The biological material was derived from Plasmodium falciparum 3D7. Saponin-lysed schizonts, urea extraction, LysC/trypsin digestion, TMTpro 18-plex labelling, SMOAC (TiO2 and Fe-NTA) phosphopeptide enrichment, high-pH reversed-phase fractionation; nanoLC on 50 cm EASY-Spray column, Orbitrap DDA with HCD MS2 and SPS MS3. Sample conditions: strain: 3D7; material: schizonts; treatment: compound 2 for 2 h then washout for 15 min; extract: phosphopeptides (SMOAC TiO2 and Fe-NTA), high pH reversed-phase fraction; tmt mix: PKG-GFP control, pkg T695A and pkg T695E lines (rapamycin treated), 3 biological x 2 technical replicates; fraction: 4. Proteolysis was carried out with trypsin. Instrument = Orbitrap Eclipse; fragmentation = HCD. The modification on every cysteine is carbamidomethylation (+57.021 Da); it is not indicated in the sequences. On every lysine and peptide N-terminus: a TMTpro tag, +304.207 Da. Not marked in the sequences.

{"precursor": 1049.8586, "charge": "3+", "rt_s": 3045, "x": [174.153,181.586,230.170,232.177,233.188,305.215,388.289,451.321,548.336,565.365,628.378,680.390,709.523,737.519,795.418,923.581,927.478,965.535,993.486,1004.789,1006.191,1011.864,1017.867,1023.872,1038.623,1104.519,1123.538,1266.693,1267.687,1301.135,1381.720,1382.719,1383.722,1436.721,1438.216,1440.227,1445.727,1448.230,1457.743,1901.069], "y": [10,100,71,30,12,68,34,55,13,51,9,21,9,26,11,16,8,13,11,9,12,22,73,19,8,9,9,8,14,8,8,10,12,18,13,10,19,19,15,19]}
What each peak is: 451.321 [y(1)]; 565.365 [y(2)]; 680.390 [y(3)]; 795.418 [y(4)]; 737.519 [b(1)]; 923.581 [b(3)]; 1266.693 [b(6)]; 1381.720 [b(7)]; 548.336 [y(2)-NH3]; 993.486 [y(6)-H3PO4]; 709.523 [a(1)]; 305.215 [cleaved tag]; 1382.719 [b(7) M+1]; 1383.722 [b(7) M+2]
Match: KGENNDDKDQS(+79.97)EDDNK (high)
Modifications: phosphorylation on S11; Chemical formula: C102[13C]28H212N27[15N]8O51P; Theoretical neutral mass: 3146.5511 Da; Precursor error: +0.9 ppm; Bond coverage: 8 of 15; Source protein: Uncharacterized protein (PF3D7_1319400, A0A5K1K826); Protein's organism: Plasmodium falciparum; Precursor neutral mass: 3146.554 Da; Order not shown by the fragments: G2-E3, N4-D6, K8-E12